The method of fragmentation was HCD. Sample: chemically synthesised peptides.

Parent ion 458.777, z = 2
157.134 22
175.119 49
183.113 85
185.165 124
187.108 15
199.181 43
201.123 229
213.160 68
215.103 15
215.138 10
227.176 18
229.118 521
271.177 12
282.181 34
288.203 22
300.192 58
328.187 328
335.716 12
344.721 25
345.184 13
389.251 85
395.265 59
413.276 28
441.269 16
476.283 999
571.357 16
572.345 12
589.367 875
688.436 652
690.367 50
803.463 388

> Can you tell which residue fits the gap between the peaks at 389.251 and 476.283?
That is a gap of 87.032, so it matches serine (S) (residue mass 87.032).

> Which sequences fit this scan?
* LDVISTLR [near certain]

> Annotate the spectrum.
175.119: y1; 185.165: internal VI-CO; 187.108: internal DV-CO; 201.123: a2; 213.160: internal VI; 215.103: internal DV; 215.138: internal TL; 229.118: b2; 271.177: y2-NH3; 288.203: y2; 300.192: a3; 328.187: b3; 335.716: y6-H2O++; 344.721: y6++; 389.251: y3; 413.276: a4; 441.269: b4; 476.283: y4; 571.357: y5-H2O; 572.345: y5-NH3; 589.367: y5; 688.436: y6; 803.463: y7

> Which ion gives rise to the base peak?
The m/z 476.283 peak is y4, meaning the last 4 residues (STLR), charge 1+.

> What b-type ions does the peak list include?
b2, b3 and b4.

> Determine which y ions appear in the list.
y1, y2, y3, y4, y5, y6 and y7.